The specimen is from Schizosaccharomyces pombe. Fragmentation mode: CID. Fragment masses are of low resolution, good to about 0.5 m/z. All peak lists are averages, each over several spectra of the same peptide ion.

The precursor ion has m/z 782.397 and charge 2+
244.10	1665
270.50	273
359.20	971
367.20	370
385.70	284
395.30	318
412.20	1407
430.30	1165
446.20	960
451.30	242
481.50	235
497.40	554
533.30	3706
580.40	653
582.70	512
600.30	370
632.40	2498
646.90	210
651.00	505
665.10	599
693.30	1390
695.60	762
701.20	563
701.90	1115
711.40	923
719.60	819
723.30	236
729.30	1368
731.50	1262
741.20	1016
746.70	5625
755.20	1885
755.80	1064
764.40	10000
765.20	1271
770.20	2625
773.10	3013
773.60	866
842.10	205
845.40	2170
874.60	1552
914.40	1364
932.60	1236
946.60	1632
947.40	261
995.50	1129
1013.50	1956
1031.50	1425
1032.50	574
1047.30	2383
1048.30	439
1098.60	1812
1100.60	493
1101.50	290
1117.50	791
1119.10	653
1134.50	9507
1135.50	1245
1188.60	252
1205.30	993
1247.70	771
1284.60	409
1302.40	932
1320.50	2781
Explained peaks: 244.10: y2+ +PK | 359.20: y3+ +D | 446.20: y4+ +S | 533.30: y5+ +S | 632.40: y6+ +V | 731.50: y7+ +V | 845.40: y8+ +N | 946.60: y9+ +T | 1047.30: y10+ +T | 1134.50: y11+ +S | 1247.70: y12+ +I | 711.40: y14++ +SS | 746.70: y15++ +A | 430.30: b5+ | 932.60: b10+ | 1031.50: b11+ +V | 1320.50: b14+ +SSD | 1117.50: y11-NH3+ | 412.20: b5-H2O+ | 600.30: b7-H2O+ | 701.20: b8-H2O+ | 914.40: b10-H2O+ | 1013.50: b11-H2O+ | 1100.60: b12-H2O+ | 1188.60: b13-NH3+ | 773.10: prec-H2O++ | 947.40: y9+ isotope | 1032.50: b11+ isotope | 1048.30: y10+ isotope | 1135.50: y11+ isotope
Putative peptide: AASSISTTNVVSSDPK (confident)
PTMs: none | Formula: C64H110N18O27 | Matched intensity: 59% | Backbone bonds with an ion: 13 of 15 | Order not fixed by the main ion series: P15-K16